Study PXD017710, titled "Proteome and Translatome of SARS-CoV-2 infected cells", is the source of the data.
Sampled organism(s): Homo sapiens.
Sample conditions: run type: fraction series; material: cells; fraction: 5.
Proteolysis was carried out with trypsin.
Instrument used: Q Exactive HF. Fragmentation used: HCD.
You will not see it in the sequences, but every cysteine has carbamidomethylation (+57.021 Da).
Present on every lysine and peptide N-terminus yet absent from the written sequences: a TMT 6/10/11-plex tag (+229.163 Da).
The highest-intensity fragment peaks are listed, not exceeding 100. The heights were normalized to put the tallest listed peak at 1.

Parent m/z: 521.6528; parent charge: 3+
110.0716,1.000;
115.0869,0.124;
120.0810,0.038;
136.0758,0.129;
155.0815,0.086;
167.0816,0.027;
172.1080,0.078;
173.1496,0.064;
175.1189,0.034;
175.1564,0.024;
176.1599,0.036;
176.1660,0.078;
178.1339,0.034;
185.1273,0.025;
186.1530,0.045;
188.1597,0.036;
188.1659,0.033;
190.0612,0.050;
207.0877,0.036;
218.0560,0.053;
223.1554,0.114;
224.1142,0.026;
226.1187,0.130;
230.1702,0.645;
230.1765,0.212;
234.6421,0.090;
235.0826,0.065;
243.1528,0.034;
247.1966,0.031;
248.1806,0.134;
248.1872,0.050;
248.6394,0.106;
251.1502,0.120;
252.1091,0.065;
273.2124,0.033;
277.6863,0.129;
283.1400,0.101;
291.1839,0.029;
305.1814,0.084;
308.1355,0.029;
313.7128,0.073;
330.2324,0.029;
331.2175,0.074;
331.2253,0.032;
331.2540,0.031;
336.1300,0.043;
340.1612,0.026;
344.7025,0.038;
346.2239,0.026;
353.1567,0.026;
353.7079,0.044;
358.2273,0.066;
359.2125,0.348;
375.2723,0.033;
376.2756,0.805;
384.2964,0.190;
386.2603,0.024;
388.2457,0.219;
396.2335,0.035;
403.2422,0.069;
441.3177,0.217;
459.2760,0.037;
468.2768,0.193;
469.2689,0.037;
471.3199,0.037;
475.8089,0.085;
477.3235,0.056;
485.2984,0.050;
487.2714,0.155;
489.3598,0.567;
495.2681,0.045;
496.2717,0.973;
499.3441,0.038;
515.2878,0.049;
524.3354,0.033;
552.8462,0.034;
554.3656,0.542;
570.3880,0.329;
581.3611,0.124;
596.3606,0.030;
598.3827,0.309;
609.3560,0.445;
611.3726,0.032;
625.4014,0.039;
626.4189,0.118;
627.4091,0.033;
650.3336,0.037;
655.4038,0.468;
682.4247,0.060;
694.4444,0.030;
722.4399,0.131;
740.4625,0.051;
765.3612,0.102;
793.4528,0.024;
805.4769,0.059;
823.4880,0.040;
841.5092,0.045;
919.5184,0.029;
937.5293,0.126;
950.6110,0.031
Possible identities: {"EHLLTNHLK": "99%"}
Mods: only the fixed ones; Chemical formula: C65[13C]8H121N17[15N]2O18; Precursor mass error: +1.3 ppm; Bonds covered: 8 of 8; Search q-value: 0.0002; Source protein: RNA-binding protein RO60 (RO60, P10155); Residues: 256-264; Protein's organism: Homo sapiens
Peak labels:
y1	376.2756
y2	489.3598
y3	626.4189
y3 2+	313.7128
y4	740.4625
y5	841.5092
b1	359.2125
b2	496.2717
b2 2+	248.6394
b3	609.3560
b3 2+	305.1814
b4	722.4399
b5	823.4880
b6	937.5293
b6 2+	469.2689
b5-H2O	805.4769
b5-H2O 2+	403.2422
b6-H2O	919.5184
a1	331.2175
a2	468.2768
a3	581.3611
a4	694.4444
internal-HL-CO	223.1554
internal-NH-CO	224.1142
internal-HL	251.1502
internal-NH	252.1091
internal-TNH	353.1567
immonium H	110.0716
cleaved tag	230.1702